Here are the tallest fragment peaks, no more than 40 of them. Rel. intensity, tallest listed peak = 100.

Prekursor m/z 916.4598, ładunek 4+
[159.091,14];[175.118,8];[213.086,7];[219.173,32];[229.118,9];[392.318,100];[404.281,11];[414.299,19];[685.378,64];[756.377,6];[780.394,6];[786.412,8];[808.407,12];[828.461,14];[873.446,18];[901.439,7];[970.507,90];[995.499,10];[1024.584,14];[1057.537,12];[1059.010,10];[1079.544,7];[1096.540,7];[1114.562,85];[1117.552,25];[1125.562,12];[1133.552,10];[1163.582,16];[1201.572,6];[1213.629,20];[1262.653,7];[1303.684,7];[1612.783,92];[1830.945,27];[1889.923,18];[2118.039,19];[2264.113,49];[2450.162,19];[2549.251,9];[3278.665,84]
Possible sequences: {"LDSPTFHLTLHYPTEHVQFWVGSPSTPAGWVR": "fairly high"}
PTMs: none | Chemical formula: C172H244N44O46 | Calculated monoisotopic mass: 3661.8106 Da | Error: -0.1 ppm | Explained intensity: 47% | Protein: Basal cell adhesion molecule (BCAM, P50895) | Observed mass: 3661.810 Da | Order not fixed by the main ion series: L1-D2, S3-H11, Y12-H16, V17-Q18, P27-V31
What each peak is:
970.507	y9
1114.562	y11
685.378	y6
2264.113	b19
1213.629	y12
2450.162	b20
873.446	y8
1889.923	b16
1163.582	b31 3+
159.091	imm W
1057.537	y10
1059.010	b18 2+
2549.251	b21
229.118	b2
175.118	y1
786.412	y7
1096.540	y11-H2O
1262.653	b11

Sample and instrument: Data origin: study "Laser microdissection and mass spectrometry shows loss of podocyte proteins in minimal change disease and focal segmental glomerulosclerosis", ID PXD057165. The specimen is from Homo sapiens. Conditions of this sample: material: kidney glomeruli (laser-microdissected, FFPE biopsy); clinical group: primary focal segmental glomerulosclerosis. Enzyme: trypsin. The instrument was Q Exactive.